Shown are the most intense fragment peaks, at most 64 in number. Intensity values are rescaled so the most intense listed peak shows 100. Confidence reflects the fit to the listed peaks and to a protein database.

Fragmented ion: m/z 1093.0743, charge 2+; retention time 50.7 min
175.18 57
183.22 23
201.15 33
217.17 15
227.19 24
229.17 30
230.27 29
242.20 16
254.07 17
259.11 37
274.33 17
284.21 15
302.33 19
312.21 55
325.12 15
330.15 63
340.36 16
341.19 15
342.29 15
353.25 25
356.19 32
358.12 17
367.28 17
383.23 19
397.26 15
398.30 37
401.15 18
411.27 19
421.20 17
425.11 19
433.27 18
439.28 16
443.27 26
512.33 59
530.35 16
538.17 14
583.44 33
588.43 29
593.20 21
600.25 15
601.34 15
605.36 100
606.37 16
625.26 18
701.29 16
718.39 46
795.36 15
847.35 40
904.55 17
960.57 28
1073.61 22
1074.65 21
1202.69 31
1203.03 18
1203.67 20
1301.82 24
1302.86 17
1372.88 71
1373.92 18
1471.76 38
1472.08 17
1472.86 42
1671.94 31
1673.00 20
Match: EEALASIVAVEIIELPMSDR - confident, 99%
Elemental formula: C95H161N23O33S; Theoretical neutral mass: 2184.1348 Da; Explained intensity: 49%; Cleavages seen: 15 of 19; Measured neutral mass: 2184.134 Da
Annotated peaks:
y(1): 175.18
b(2): 259.11
a(3): 302.33
b(3)-H2O: 312.21
b(3): 330.15
b(4)-H2O: 425.11
b(4): 443.27
b(6): 601.34
y(5): 605.36
y(5) isotope: 606.37
y(6)-NH3: 701.29
y(6): 718.39
b(8)-H2O: 795.36
y(7): 847.35
y(8): 960.57
y(9): 1073.61
y(10): 1202.69
y(11): 1301.82
y(11) isotope: 1302.86
y(12): 1372.88
y(12) isotope: 1373.92
y(13): 1471.76
y(15): 1671.94
y(15) isotope: 1673.00

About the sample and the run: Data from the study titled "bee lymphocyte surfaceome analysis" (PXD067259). The sample was prepared from Apis mellifera. The sample: material: hemocytes; extract: cell-surface tryptic shaving peptides. The peptides result from digestion with trypsin. Spectra were recorded on Orbitrap Exploris 240 using HCD fragmentation. Expect fragment mass errors of up to 0.5 m/z.